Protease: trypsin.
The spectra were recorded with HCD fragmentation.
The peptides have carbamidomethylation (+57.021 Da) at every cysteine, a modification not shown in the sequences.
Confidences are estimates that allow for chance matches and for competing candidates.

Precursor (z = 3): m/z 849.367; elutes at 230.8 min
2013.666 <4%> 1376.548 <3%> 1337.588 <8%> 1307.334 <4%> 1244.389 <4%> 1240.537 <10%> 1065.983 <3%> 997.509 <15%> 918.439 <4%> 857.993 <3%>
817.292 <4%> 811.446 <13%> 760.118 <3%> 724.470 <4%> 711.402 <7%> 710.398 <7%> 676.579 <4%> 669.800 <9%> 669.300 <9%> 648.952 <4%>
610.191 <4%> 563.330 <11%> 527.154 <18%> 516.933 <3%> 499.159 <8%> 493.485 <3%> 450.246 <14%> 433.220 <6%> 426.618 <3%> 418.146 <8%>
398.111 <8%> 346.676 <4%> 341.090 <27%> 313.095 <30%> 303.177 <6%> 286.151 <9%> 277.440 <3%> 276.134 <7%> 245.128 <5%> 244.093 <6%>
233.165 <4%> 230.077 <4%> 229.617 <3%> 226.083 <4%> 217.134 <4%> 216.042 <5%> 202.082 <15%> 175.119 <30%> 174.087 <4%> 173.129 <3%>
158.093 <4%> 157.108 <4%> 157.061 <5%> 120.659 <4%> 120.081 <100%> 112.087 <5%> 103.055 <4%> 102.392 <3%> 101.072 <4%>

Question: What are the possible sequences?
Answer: NSNEDNSTSIFPY(ph)GETFLFQR
Reliability: 0.99

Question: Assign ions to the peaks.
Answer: 101.07 immonium Q, 112.09 immonium R-NH3, 120.08 immonium F, 157.11 y1-H2O+, 158.09 y1-NH3+, 174.09 a2+, 175.12 y1+, 202.08 b2+, 216.04 immonium Y(ph), 217.13 internal FP-CO, 226.08 internal NE-H2O, 230.08 internal DN, 244.09 internal NE, 245.13 internal FP, 276.13 internal FQ, 286.15 y2-NH3+, 303.18 y2+, 313.10 internal PY(ph)-CO, 341.09 internal PY(ph), 398.11 internal PY(ph)G, 433.22 y3-NH3+, 450.25 y3+, 527.15 internal PY(ph)GE, 563.33 y4+, 669.30 y10++, 669.80 y10++ isotope, 710.40 y5+, 811.45 y6+, 997.51 y8+, 1240.54 y9+, 1337.59 y10+

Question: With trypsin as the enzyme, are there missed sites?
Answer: Count: 0.

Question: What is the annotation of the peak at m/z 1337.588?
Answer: The ion observed at m/z 1337.588 is y10+. It represents the last 10 residues (PYGETFLFQR), charge 1+.